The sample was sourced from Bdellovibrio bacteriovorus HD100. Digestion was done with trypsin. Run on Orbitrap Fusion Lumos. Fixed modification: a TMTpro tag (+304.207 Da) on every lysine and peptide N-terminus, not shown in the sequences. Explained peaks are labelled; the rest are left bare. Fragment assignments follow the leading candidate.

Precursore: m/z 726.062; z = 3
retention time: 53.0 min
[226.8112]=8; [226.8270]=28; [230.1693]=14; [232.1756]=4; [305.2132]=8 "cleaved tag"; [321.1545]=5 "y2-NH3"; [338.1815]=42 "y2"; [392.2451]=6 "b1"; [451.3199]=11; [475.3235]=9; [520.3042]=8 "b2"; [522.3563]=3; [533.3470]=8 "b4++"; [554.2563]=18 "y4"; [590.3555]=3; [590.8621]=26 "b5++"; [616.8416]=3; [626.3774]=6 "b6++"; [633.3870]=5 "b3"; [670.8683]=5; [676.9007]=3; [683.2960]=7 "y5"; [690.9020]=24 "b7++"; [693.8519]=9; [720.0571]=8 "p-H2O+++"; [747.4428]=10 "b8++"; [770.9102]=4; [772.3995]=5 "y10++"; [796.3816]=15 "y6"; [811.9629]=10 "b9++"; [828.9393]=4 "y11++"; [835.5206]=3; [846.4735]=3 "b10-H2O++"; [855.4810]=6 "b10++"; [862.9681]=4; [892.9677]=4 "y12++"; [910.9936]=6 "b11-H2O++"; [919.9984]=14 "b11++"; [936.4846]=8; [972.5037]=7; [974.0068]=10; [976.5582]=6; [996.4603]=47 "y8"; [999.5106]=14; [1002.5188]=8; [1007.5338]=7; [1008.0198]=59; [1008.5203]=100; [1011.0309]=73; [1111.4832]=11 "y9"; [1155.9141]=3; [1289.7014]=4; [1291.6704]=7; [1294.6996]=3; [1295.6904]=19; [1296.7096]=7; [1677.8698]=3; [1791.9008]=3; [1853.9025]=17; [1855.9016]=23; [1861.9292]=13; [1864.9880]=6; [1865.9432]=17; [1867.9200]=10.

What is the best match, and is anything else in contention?
SQLKDAEIESEYR, very strong, 99%

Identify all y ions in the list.
y2, y4, y5, y6, y8, y9, y10, y11 and y12.